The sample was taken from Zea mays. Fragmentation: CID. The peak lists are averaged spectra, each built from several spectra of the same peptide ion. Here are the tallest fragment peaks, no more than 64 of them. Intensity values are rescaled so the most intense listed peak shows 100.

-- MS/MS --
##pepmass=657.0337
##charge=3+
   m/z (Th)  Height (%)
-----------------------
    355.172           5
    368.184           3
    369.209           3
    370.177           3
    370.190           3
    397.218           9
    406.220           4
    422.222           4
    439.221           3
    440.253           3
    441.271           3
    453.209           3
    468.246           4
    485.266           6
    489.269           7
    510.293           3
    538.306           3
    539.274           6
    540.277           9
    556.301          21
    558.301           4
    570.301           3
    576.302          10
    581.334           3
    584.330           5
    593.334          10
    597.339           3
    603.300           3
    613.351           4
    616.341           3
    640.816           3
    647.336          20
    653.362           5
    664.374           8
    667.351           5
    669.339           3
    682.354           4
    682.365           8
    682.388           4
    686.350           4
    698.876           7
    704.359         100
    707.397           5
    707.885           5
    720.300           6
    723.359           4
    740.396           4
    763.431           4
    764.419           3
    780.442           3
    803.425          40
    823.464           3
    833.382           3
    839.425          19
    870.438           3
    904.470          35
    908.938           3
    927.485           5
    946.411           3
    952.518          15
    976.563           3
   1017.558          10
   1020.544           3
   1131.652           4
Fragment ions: 489.269 is y4, 576.302 is y5 +S, 647.336 is y6 +A, 704.359 is y7 +G, 803.425 is y8 +V, 904.470 is y9 +T, 1017.558 is y10 +L, 707.397 is y13^2 +PWI, 485.266 is b5, 556.301 is b6 +A, 653.362 is b7 +P, 839.425 is b8 +W, 952.518 is b9 +I, 558.301 is y5-H2O, 686.350 is y7-H2O, 698.876 is y13-NH3^2, 368.184 is b4-H2O, 468.246 is b5-NH3, 539.274 is b6-NH3, 355.172 is internal APW, 397.218 is internal PWI, 510.293 is internal PWIL
Top candidate: TAVNVAPWILTVGASTVNR
Reliability: 0.99
Mods: none
Chemical formula: C88H145N25O26
Theoretical neutral mass: 1968.0793 Da
Explained intensity: 67%
Bond coverage: 11 of 18